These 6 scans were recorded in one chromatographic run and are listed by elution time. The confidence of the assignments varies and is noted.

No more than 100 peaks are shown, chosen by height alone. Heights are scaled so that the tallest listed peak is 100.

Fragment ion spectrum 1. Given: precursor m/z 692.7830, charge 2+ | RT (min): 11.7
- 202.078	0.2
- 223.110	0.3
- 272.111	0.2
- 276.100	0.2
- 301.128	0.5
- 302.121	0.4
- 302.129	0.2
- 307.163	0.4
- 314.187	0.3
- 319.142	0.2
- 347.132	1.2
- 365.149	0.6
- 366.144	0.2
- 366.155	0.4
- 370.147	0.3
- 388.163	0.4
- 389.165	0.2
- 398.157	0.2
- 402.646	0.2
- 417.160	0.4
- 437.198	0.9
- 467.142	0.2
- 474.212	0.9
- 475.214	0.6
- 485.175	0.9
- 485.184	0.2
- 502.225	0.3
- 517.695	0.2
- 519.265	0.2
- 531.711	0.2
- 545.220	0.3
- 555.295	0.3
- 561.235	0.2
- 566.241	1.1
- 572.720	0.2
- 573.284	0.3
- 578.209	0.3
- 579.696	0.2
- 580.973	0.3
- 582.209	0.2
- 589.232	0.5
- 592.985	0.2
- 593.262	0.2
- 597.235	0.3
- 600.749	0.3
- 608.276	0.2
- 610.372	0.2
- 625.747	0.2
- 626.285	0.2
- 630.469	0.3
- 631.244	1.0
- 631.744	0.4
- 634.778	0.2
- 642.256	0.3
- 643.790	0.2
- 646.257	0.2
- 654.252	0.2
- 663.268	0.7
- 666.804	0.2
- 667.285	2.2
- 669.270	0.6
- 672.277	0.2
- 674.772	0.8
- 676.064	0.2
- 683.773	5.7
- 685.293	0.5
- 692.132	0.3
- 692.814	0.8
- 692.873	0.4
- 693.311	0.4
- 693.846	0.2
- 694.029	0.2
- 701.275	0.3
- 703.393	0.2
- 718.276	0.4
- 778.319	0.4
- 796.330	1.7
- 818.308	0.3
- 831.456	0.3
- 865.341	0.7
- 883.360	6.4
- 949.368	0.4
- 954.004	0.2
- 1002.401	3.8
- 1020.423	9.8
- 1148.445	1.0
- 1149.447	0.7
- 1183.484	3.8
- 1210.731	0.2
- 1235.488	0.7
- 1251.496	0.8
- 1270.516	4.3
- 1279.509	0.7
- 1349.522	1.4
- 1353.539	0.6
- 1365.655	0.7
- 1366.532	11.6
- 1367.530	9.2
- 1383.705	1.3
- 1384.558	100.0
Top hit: NSYHSETEMMR (0.99)
Modified residues: none
Taxon: Akkermansia muciniphila
Observed mass: 1383.551 Da
Termini: one end was not made by the enzyme
Explained peaks: 347.132 [b3-18], 370.147 [int. SYH-18], 388.163 [int. SYH], 389.165 [int. SYH M+1], 437.198 [y3], 485.175 [b4-17], 566.241 [y4], 589.232 [b5], 667.285 [y5], 683.773 [precursor-18^2], 718.276 [b6], 778.319 [y6-18], 796.330 [y6], 883.360 [y7], 1020.423 [y8], 1183.484 [y9], 1270.516 [y10], 1384.558 [precursor]

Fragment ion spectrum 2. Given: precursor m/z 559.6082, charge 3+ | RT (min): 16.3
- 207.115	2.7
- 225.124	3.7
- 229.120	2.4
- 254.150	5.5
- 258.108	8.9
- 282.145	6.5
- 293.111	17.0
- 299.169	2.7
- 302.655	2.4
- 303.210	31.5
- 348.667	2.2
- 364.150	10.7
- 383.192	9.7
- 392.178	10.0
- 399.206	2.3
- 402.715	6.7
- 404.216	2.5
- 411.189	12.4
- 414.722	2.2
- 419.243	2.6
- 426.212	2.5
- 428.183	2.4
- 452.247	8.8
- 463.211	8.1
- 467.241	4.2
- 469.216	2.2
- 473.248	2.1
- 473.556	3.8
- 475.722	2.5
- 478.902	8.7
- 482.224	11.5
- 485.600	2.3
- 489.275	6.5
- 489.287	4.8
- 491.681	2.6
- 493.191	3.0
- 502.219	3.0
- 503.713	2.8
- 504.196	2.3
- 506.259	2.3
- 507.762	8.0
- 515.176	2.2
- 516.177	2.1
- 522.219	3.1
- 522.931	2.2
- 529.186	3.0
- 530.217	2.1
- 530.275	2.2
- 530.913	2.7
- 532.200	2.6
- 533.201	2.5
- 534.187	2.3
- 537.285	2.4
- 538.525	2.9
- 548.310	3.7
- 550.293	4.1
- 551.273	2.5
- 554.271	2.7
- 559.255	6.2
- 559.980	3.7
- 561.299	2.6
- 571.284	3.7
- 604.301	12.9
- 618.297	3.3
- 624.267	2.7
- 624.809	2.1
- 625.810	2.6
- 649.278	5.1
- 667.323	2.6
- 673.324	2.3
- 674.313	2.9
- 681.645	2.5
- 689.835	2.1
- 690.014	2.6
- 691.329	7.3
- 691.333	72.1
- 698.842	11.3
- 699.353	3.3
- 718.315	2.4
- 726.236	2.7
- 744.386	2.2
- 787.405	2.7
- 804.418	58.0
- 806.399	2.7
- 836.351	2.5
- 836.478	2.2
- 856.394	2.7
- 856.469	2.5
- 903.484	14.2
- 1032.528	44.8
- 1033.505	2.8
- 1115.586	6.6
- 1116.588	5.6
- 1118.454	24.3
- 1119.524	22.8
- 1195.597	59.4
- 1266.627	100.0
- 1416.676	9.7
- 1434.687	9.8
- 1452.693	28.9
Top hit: [Glu->pyro-Glu]-ELGEAYEVLSDADKR (0.70)
Observed mass: 1675.803 Da
Explained peaks: 207.115 [b2-18], 225.124 [b2], 254.150 [a3], 258.108 [int. GEA], 282.145 [b3], 293.111 [int. YE], 302.655 [y5^2], 303.210 [y2], 364.150 [int. EAY], 383.192 [a4], 392.178 [int. YEV], 402.715 [y7^2], 411.189 [b4], 452.247 [y8^2], 482.224 [b5], 489.275 [y4], 493.191 [int. EAYE], 507.762 [y9-18^2], 604.301 [y5], 624.809 [y11-18^2], 673.324 [y6-18], 674.313 [y6-17], 689.835 [y12-17^2], 691.333 [y6], 787.405 [y7-17], 804.418 [y7], 903.484 [y8], 1032.528 [y9], 1195.597 [y10], 1266.627 [y11], 1434.687 [y13-18], 1452.693 [y13]

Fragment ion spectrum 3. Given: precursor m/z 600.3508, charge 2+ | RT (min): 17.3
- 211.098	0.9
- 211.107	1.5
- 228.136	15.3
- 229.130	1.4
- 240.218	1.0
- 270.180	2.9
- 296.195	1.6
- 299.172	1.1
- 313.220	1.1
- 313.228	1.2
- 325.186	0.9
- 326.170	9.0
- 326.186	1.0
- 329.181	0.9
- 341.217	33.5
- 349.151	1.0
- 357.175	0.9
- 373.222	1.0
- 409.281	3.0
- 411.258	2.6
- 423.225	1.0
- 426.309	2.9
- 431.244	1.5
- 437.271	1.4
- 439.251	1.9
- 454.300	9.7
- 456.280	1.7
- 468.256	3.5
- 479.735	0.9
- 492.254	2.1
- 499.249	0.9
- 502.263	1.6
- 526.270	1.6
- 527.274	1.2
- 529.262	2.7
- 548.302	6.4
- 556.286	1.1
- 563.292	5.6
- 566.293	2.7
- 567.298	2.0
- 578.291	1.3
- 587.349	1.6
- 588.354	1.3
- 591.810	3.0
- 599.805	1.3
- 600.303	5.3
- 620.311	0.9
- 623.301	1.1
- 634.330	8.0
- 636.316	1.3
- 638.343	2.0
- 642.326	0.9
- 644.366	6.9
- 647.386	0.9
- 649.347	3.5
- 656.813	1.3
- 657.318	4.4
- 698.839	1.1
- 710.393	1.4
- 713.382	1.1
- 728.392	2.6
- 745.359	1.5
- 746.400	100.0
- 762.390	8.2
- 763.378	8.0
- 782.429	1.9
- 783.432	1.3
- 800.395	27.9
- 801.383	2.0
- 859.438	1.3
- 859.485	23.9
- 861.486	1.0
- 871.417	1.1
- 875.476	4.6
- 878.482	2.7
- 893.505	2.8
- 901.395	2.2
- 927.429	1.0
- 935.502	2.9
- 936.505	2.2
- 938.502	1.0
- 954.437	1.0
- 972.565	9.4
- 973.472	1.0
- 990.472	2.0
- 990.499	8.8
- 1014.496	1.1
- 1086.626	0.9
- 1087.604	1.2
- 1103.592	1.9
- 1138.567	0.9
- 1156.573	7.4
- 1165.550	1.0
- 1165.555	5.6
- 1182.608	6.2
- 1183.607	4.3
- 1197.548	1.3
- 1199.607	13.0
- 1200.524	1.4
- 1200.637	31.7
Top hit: INIIPTTTGAAK (0.90)
Modified residues: none
Taxon: Akkermansia muciniphila
Observed mass: 1198.687 Da
Termini: one end was not made by the enzyme
Explained peaks: 211.107 [b2-17], 228.136 [b2], 313.220 [a3], 329.181 [y4-17], 341.217 [b3], 426.309 [a4], 437.271 [b4-17], 454.300 [b4], 529.262 [int. PTTTGA], 548.302 [y6], 649.347 [y7], 728.392 [y8-18], 746.400 [y8], 859.485 [y9], 893.505 [b9-18], 972.565 [y10]

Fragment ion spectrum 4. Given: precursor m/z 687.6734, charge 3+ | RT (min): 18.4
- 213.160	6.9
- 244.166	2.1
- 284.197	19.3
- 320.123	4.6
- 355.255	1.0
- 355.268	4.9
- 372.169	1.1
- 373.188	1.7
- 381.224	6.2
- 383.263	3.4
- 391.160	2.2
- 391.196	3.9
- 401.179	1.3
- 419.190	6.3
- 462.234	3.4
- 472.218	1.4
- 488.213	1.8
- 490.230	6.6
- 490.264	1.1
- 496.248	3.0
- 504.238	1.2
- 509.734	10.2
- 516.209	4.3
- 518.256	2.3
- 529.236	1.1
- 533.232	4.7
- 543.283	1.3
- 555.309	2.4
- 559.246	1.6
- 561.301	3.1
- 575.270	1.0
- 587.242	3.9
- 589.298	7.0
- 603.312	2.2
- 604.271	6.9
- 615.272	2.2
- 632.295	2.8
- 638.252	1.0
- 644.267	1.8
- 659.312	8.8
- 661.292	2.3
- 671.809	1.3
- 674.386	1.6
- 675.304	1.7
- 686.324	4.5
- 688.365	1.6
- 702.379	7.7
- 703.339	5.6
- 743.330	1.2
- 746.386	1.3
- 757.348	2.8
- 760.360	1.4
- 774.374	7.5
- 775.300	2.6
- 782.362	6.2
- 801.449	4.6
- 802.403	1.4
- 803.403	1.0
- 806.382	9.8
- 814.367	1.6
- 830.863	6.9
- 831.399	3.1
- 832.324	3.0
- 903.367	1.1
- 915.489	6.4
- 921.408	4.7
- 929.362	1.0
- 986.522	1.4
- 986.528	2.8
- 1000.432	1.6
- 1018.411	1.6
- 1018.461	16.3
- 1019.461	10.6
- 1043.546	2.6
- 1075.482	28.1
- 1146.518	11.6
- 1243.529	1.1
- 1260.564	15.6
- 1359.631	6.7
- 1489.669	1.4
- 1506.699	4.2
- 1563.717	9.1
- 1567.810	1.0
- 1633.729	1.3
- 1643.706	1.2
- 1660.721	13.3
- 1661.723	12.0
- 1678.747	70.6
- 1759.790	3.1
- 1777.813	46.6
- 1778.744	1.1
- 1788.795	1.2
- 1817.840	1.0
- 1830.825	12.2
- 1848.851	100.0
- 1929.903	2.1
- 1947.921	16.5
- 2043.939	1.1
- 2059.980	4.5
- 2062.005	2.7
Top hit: IVAVN[Deamidated]GFVNAGPDFYDHPK (0.99)
Modified residues: deamidation on N5
Taxon: Akkermansia muciniphila
Observed mass: 2059.998 Da
Explained peaks: 213.160 [b2], 244.166 [y2], 284.197 [b3], 320.123 [int. N[Deamidated]GF], 355.268 [a4], 381.224 [y3], 383.263 [b4], 419.190 [int. VN[Deamidated]GF], 496.248 [y4], 509.734 [y8^2], 529.236 [y9-18^2], 555.309 [b6], 659.312 [y5], 671.809 [y12-17^2], 674.386 [a7], 702.379 [b7], 775.300 [int. PDFYDH], 782.362 [y14^2], 801.449 [b8], 806.382 [y6], 915.489 [b9], 921.408 [y7], 986.528 [b10], 1018.461 [y8], 1019.461 [y8 M+1], 1043.546 [b11], 1075.482 [y9], 1146.518 [y10], 1243.529 [y11-17], 1260.564 [y11], 1359.631 [y12], 1489.669 [y13-17], 1506.699 [y13], 1563.717 [y14], 1660.721 [y15-18], 1661.723 [y15-18 M+1], 1678.747 [y15], 1759.790 [y16-18], 1777.813 [y16], 1817.840 [b17], 1830.825 [y17-18], 1848.851 [y17], 1929.903 [y18-18], 1947.921 [y18]

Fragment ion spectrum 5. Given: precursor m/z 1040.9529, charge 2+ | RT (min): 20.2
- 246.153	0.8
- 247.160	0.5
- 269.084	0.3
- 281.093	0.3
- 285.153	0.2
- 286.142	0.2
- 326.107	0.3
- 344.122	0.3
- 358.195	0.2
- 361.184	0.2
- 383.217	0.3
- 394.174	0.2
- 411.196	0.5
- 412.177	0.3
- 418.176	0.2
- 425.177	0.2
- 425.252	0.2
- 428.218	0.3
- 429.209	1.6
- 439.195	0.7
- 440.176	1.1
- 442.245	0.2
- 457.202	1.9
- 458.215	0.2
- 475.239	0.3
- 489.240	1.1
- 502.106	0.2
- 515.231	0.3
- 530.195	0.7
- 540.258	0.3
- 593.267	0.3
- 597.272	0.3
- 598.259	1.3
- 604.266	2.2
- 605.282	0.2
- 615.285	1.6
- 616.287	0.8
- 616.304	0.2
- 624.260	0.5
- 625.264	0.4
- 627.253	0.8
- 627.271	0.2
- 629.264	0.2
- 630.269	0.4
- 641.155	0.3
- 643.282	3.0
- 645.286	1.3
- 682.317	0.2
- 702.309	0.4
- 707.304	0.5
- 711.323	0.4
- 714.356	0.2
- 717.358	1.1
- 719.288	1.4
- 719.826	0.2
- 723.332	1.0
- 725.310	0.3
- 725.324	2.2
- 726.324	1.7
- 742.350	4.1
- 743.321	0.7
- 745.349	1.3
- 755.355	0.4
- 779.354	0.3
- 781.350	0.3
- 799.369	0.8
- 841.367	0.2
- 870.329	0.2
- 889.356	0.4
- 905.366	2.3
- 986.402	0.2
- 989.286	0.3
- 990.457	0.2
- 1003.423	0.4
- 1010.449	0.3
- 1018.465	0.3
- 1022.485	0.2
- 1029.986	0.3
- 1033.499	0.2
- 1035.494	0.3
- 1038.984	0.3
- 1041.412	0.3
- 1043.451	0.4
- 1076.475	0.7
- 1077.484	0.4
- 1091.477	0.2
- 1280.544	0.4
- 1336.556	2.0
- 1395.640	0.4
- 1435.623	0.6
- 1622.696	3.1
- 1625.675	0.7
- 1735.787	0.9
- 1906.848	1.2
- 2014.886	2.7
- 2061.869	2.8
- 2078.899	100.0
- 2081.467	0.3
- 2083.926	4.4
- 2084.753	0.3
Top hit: GN[Deamidated]GNIWVGGM[Oxidation]GNWDDQDAR at M+2 (0.75) / GNGN[Deamidated]IWVGGM[Oxidation]GNWDDQDAR at M+2 (0.05)
Observed mass: 2079.891 Da (M+2 peak)
Explained peaks, taking the likeliest candidate: 246.153 [y2], 326.107 [b4-18], 344.122 [b4], 361.184 [y3], 429.209 [a5], 439.195 [b5-18], 440.176 [b5-17], 457.202 [b5], 489.240 [y4], 604.266 [y5], 615.285 [a6], 616.287 [a6 M+1], 643.282 [b6], 714.356 [a7], 719.288 [y6], 725.324 [b7-17], 726.324 [b7-17 M+1], 742.350 [b7], 781.350 [b8-18], 799.369 [b8], 905.366 [y7], 986.402 [b10-17], 1003.423 [b10]

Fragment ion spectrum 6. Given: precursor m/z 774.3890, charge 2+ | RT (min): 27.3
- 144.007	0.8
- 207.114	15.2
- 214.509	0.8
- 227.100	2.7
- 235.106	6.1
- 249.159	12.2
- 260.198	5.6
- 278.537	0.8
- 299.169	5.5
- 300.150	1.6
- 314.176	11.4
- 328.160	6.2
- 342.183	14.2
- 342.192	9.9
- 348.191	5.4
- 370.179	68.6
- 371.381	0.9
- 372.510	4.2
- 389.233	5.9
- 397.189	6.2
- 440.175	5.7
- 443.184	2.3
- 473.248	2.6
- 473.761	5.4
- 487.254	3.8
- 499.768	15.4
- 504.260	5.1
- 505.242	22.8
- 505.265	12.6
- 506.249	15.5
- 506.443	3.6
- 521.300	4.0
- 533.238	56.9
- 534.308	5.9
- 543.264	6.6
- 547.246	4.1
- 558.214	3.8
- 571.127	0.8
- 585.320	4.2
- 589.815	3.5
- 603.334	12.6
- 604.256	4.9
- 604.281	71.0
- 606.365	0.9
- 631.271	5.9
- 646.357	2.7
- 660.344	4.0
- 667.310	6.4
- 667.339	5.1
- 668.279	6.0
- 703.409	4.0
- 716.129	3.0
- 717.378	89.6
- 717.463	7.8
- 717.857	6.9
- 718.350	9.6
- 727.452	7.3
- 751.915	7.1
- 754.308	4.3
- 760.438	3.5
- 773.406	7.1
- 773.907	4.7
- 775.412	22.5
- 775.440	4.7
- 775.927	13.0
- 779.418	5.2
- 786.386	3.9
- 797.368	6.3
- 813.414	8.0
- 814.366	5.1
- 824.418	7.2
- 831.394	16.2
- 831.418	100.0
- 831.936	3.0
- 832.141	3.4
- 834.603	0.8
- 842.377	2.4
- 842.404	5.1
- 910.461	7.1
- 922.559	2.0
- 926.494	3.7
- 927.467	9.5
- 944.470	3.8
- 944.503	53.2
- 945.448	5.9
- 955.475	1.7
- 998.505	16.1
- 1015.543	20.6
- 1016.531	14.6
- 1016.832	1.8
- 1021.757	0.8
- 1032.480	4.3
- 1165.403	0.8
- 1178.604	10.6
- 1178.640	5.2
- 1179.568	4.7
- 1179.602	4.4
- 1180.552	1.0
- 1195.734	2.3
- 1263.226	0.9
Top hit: C[Pyro-carbamidomethyl]LLYALNGGVDELK (0.70)
Observed mass: 1546.763 Da
Explained peaks: 207.114 [int. YA-28], 235.106 [int. YA], 260.198 [y2], 299.169 [int. ALN], 328.160 [int. NGGV], 342.183 [a3], 348.191 [int. LYA], 370.179 [b3], 389.233 [y3], 499.768 [y10-17^2], 504.260 [y4], 533.238 [b4], 585.320 [y5-18], 589.815 [y11^2], 603.334 [y5], 604.281 [b5], 646.357 [y12^2], 660.344 [y6], 717.378 [b6], 813.414 [y8-18], 814.366 [b7-17], 831.418 [b7], 926.494 [y9-18], 927.467 [y9-17], 944.503 [y9], 945.448 [b9], 998.505 [y10-17], 1015.543 [y10], 1178.604 [y11], 1179.602 [y11 M+1]

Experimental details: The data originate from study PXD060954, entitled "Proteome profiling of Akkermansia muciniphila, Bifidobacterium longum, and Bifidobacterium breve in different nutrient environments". Sample source (organism): Akkermansia muciniphila ATCC BAA-835. Recorded for this sample: strain: ATCC BAA-835; treatment: monoculture; medium: BHI base medium; material: cell pellet; time: 24 h. The sample was digested using trypsin. The instrument in this experiment was timsTOF Pro.